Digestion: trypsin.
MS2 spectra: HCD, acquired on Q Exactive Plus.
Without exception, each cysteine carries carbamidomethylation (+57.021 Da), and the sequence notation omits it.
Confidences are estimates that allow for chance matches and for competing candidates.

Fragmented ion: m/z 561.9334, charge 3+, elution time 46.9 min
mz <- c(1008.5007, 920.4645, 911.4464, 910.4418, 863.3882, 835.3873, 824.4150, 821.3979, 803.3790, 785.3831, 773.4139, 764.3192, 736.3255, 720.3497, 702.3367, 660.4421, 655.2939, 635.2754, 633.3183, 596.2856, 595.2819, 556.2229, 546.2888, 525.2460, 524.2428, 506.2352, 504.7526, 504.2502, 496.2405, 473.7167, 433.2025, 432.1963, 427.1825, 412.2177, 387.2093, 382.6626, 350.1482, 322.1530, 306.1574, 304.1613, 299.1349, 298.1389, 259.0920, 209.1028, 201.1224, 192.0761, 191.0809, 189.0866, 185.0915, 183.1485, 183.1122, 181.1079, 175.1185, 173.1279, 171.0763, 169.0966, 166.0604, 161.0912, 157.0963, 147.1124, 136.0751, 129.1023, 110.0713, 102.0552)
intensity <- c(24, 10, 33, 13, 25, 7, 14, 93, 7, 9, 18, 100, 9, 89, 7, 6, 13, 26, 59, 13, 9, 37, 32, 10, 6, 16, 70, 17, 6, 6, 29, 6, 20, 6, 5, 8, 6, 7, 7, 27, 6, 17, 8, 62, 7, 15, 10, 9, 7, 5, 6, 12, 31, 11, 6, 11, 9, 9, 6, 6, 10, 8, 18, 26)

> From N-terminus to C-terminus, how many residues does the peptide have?
The peptide is 15 residues long.

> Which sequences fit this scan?
AHPAEEEVTSSLEER 99%

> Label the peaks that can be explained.
764.3192 b7+; 821.3979 y7+; 720.3497 y6+; 209.1028 b2+; 633.3183 y5+; 556.2229 int. PAEEE; 546.2888 y4+; 175.1185 y1+; 433.2025 y3+; 304.1613 y2+; 635.2754 b6+; 102.0552 E immonium; 863.3882 b8+; 427.1825 int. PAEE; 110.0713 H immonium; 298.1389 int. PAE; 506.2352 b5+; 655.2939 int. PAEEEV; 181.1079 a2+; 173.1279 int. VT-CO; 169.0966 int. PA; 920.4645 y8+; 189.0866 int. TS; 161.0912 int. TS-CO; 736.3255 a7+; 382.6626 b7++; 259.0920 int. EE; 306.1574 b3+; 702.3367 y6-H2O+; 201.1224 int. VT; 835.3873 a8+; 432.1963 b8++; 183.1122 int. VT-H2O; 171.0763 int. TS-H2O; 473.7167 b9-H2O++

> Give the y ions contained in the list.
y1, y2, y3, y4, y5, y6, y7 and y8.

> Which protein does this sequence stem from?
Uncharacterized protein (AXG93_2381s1380, A0A176VQ56), residues 3836 to 3850.

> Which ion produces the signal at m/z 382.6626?
Assignment for m/z 382.6626: b7++, i.e. the first 7 residues (AHPAEEE), charge 2+.